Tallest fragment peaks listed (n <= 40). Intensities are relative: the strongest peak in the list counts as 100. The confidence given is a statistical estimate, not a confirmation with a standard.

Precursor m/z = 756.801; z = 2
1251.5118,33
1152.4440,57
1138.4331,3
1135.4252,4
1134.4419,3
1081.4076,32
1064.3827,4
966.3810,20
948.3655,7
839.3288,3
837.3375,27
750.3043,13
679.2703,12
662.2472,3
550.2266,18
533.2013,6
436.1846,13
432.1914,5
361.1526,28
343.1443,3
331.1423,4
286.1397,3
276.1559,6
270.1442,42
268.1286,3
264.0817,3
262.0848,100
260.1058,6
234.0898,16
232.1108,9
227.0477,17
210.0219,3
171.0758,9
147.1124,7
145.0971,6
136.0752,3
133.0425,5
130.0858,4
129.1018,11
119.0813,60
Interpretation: unassigned
Precursor neutral mass: 1511.587 Da

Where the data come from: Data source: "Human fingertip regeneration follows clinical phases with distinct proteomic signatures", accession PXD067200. The sample originates from Homo sapiens. Digestion: trypsin. For these measurements the instrument was Q Exactive HF.